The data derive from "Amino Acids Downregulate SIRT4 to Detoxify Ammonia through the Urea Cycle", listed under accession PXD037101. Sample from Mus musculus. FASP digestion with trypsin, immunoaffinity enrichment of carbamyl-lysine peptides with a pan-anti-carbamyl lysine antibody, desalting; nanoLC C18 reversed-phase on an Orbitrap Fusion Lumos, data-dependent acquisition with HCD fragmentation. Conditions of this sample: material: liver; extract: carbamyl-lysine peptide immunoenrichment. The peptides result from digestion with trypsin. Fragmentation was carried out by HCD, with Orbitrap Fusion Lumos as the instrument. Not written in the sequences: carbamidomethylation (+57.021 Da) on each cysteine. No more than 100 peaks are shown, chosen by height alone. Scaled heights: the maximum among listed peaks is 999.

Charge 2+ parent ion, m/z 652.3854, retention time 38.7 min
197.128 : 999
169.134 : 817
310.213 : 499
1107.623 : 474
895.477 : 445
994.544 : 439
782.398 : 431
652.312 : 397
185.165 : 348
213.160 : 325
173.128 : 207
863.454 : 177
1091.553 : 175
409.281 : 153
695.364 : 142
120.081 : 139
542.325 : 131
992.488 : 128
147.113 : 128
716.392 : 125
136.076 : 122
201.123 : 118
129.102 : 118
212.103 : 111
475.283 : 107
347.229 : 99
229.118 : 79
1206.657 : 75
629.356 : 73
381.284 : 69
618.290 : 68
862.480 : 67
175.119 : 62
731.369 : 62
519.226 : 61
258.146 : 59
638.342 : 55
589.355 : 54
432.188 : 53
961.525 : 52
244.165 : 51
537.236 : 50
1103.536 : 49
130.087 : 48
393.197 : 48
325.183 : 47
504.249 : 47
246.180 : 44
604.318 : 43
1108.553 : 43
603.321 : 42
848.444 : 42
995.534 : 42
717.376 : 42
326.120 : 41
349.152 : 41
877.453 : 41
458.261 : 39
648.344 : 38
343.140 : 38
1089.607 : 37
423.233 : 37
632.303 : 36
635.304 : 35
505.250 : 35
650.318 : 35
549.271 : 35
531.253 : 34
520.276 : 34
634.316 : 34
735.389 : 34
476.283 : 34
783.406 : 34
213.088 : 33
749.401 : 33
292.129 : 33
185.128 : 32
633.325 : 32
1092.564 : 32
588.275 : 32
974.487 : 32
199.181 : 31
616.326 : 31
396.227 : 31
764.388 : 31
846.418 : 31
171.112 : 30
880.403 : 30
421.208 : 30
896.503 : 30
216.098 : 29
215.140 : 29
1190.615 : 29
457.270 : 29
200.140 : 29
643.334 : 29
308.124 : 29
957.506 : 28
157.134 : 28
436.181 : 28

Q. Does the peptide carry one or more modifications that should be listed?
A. Modifications to report: none.

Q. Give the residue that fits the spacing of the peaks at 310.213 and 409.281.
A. A gap of 99.068 fits valine (V), residue mass 99.068.

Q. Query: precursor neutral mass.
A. 1302.756 Da, obtained as 2 × (m/z − 1.00728).

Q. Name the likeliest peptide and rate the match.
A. PVIVLSGYQTVK - 99%

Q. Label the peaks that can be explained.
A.
129.102: y(1)-H2O+
130.087: y(1)-NH3+
136.076: immonium Y
147.113: y(1)+
169.134: a(2)+
173.128: int LS-CO
185.165: int VI-CO
197.128: b(2)+
201.123: int LS
213.160: int VI
246.180: y(2)+
292.129: int YQ
308.124: int SGY
310.213: b(3)+
347.229: y(3)+
381.284: a(4)+
409.281: b(4)+
436.181: int SGYQ
457.270: y(4)-H2O+
458.261: y(4)-NH3+
475.283: y(4)+
476.283: y(4)+ 13C
638.342: y(5)+
695.364: y(6)+
764.388: y(7)-H2O+
782.398: y(7)+
783.406: y(7)+ 13C
877.453: y(8)-H2O+
895.477: y(8)+
994.544: y(9)+
1089.607: y(10)-H2O+
1107.623: y(10)+

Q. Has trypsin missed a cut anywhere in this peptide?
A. It has none.

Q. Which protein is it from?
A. Cytochrome P450 2F2 (Cyp2f2, P33267), residues 74 to 85.

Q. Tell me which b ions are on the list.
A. b2, b3 and b4.

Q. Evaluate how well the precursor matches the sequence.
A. Theoretical m/z = 652.3846, thus error = +1.2 ppm.